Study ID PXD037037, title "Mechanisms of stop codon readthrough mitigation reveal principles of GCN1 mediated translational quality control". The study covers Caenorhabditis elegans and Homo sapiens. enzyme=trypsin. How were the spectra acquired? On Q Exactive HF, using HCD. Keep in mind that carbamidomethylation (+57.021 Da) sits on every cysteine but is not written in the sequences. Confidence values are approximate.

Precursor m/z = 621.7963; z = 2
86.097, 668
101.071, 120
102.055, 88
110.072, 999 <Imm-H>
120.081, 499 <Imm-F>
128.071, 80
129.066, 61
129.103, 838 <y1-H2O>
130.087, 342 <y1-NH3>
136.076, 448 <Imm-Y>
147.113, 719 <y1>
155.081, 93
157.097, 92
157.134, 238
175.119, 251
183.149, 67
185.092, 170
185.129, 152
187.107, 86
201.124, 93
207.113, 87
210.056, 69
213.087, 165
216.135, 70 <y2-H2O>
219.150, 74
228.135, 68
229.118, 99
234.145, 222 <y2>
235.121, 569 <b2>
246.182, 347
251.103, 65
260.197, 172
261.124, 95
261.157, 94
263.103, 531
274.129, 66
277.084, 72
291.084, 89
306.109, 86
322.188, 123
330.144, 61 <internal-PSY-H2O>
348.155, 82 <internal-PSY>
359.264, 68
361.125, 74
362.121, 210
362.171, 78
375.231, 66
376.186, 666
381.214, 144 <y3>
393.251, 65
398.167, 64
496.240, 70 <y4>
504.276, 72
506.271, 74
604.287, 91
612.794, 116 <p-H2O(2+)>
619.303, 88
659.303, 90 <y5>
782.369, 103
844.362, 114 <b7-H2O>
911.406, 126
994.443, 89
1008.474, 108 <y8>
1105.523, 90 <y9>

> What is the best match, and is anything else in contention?
HPSYVYDFSK (99%)

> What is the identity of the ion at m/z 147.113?
The peak at m/z 147.113 is assigned to y1, which represents the last residue (K), charge 1+.